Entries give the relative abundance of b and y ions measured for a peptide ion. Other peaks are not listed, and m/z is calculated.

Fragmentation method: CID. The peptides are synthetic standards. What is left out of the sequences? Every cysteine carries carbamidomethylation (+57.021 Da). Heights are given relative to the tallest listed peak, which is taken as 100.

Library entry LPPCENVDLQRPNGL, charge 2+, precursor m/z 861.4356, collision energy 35
303.166: 1 y3
308.197: 1 b3
399.235: 1 y7^2
400.219: 4 y4
468.228: 1 b4
506.283: 1 y9^2
556.320: 13 y5
597.270: 3 b5
627.826: 1 y11^2
661.830: 1 b11^2
684.379: 5 y6
707.841: 1 y12^2
710.356: 1 b12^2
711.313: 2 b6
756.367: 46 y13^2
767.378: 2 b13^2
795.888: 3 b14^2
797.463: 17 y7
804.894: 100 y14^2
810.381: 7 b7
912.490: 15 y8
925.408: 10 b8
1011.558: 4 y9
1038.492: 3 b9
1125.601: 7 y10
1166.551: 6 b10
1254.644: 4 y11
1322.652: 12 b11
1414.674: 2 y12
1511.727: 33 y13
1608.780: 1 y14

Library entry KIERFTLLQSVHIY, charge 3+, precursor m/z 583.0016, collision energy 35
182.081: 15 y1
186.118: 1 b3^2
242.186: 4 b2
264.169: 1 b4^2
266.150: 1 y4^2
295.165: 17 y2
371.229: 3 b3
388.227: 3 b6^2
432.224: 10 y3
444.769: 13 b7^2
501.311: 34 b8^2
527.330: 6 b4
531.293: 6 y4
537.303: 6 y9^2
565.340: 51 b9^2
608.856: 5 b10^2
618.325: 20 y5
658.390: 22 b11^2
674.398: 2 b5
688.888: 5 y11^2
726.920: 88 b12^2
746.383: 25 y6
753.409: 49 y12^2
775.446: 8 b6
809.951: 100 y13^2
859.467: 11 y7
888.530: 7 b7
972.551: 2 y8
1001.614: 5 b8
1073.599: 1 y9
1129.673: 1 b9
1216.705: 1 b10
1220.667: 1 y10
1315.773: 2 b11

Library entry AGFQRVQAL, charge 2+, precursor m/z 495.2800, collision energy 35
132.102: 1 y1
203.139: 29 y2
276.134: 8 b3
280.651: 1 b5^2
330.185: 3 b6^2
331.198: 11 y3
357.716: 2 y6^2
394.214: 29 b7^2
404.193: 6 b4
429.733: 100 b8^2
431.251: 28 y7^2
459.761: 8 y8^2
560.294: 13 b5
586.367: 15 y5
659.362: 33 b6
714.426: 14 y6
787.421: 65 b7
858.458: 8 b8
861.494: 1 y7
918.516: 1 y8

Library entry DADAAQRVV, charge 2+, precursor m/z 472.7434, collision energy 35
187.071: 5 b2
217.155: 5 y2
251.161: 1 y4^2
286.679: 1 y5^2
302.098: 7 b3
322.198: 1 y6^2
364.670: 14 b7^2
373.135: 17 b4
373.256: 17 y3
379.711: 4 y7^2
414.204: 100 b8^2
444.173: 13 b5
501.314: 16 y4
572.231: 19 b6
572.352: 19 y5
643.389: 6 y6
728.332: 11 b7
758.416: 6 y7
827.401: 15 b8
829.453: 1 y8